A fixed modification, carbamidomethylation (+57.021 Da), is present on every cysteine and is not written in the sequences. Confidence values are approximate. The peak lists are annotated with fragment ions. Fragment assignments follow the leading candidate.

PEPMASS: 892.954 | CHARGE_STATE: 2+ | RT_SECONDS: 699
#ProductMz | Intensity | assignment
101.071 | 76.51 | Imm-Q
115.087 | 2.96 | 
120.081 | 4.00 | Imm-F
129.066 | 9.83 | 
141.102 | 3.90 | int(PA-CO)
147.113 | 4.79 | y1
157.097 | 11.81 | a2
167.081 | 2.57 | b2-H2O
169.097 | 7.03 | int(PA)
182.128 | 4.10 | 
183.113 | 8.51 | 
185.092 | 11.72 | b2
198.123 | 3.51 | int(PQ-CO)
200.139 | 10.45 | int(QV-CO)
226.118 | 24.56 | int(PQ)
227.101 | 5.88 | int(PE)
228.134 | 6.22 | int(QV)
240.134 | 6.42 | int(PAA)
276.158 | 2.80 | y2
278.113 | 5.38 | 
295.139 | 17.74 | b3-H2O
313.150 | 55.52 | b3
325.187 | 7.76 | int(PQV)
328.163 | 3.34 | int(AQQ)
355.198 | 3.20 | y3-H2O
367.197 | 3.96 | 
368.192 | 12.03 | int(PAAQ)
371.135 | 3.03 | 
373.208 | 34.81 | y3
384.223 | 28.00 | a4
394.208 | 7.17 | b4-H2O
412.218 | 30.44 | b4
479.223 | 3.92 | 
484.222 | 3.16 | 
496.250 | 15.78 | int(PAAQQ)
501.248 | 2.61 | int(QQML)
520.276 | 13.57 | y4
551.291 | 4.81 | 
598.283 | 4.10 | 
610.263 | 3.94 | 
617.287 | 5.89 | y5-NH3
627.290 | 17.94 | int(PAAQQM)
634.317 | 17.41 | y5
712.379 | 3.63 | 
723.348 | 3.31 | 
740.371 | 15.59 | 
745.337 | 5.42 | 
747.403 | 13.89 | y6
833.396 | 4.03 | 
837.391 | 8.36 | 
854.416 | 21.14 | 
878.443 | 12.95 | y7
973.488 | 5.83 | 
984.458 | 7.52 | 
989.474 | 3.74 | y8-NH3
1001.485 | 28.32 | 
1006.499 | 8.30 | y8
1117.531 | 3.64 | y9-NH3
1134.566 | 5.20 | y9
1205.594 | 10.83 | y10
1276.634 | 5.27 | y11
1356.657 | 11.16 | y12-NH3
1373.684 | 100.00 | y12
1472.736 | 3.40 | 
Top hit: SPQVPAAQQMLNFPEK, 0.99
Modified residues: none
Calculated mass: 1783.8927 Da
Matched intensity: 79%
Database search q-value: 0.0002
Precursor neutral mass: 1783.893 Da
Residues the ladder does not order: S1-P2

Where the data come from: Experimental condition: material: cells. enzyme=trypsin. MS/MS acquired on Orbitrap Fusion Lumos.